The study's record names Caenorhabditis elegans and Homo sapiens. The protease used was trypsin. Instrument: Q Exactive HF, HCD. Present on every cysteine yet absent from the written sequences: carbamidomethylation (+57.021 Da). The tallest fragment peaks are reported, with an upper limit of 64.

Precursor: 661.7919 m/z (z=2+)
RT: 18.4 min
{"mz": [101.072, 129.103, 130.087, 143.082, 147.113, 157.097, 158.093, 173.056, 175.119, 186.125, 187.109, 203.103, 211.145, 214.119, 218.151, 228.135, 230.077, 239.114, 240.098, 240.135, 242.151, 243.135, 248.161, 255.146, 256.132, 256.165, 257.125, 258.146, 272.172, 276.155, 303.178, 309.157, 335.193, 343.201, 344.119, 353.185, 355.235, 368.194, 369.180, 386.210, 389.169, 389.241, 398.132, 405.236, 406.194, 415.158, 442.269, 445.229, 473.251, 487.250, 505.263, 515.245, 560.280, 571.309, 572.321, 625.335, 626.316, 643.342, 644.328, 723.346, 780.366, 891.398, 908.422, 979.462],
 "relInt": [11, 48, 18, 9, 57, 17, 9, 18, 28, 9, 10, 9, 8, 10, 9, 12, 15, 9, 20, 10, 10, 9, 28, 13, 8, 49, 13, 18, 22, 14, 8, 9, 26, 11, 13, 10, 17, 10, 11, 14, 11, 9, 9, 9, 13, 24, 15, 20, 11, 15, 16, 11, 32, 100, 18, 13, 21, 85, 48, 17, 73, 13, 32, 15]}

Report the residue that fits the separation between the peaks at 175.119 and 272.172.
That is a gap of 97.053, so it matches proline (P) (residue mass 97.053).

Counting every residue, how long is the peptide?
13 residues.

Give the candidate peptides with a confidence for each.
DGGNAQGYSSNPR - secure

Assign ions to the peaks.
{"780.366": "y7", "908.422": "y8", "560.280": "y5", "175.119": "y1", "415.158": "b5", "272.172": "y2", "173.056": "b2", "723.346": "y6", "979.462": "y9", "230.077": "b3", "257.125": "AQG internal", "344.119": "b4", "255.146": "y2-NH3", "891.398": "y8-NH3", "101.072": "Q immonium", "473.251": "y4", "158.093": "y1-NH3", "398.132": "b5-NH3"}